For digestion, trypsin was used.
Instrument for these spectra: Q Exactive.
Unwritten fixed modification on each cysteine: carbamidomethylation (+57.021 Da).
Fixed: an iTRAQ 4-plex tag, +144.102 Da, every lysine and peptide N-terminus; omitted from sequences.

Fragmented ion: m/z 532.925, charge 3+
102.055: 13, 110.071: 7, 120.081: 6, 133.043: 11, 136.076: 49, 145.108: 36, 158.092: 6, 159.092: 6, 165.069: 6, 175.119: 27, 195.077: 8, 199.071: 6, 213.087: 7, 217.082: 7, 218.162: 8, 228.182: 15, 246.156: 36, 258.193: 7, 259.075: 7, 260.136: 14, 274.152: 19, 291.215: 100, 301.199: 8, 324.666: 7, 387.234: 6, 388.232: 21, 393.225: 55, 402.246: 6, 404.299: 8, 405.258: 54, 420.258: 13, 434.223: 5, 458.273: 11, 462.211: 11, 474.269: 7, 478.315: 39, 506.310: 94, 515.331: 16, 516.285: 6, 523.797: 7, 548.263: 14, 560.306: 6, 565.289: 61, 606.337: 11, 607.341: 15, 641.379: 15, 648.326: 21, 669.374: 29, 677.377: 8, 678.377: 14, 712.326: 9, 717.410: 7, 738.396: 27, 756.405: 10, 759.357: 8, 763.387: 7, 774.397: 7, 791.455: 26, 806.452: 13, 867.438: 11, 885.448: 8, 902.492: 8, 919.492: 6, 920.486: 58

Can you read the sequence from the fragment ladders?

Precursor neutral mass is 1595.753 Da (m/z 532.925, charge state 3+).

Take water plus a proton (19.018) as the start and read the y series from the C-terminus:
y1 291.215: +272.197 = K(+144.10)
y2 405.258: +114.043 = N
y3 565.289: +160.031 = C(+57.02)
y4 712.326: +147.037 = M(+15.99)
Gap from the last y ion to MH+: 884.43 = an open gap

b series, read from the N-terminus, starting from a proton (1.007):
b1 246.156: +245.149 = T with the terminal +144.10
b2 393.225: +147.069 = F
b3 506.310: +113.085 = L/I
b4 669.374: +163.064 = Y
b5 756.405: +87.031 = S
b6 885.448: +129.043 = E

TFLYSEM(+15.99)CNK is the matched peptide, and its calculated mass is 1595.757 Da. The steps do not tell L from I, so the letters chosen there are not shown by the ladders.

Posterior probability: 99%
Fragment matches: E immonium 102.055, F immonium 120.081, C(cam) immonium 133.043, Y immonium 136.076, intact tag 145.108, internal SE-H2O 199.071, internal SE 217.082, a1 218.162, b1 246.156, y1 291.215, y2-NH3 388.232, b2 393.225, y2 405.258, a3 478.315, b3 506.310, y3-NH3 548.263, y3 565.289, a4 641.379, y4-CH4SO 648.326, b4 669.374, y4 712.326, b5-H2O 738.396, b5 756.405, b6-H2O 867.438, b6 885.448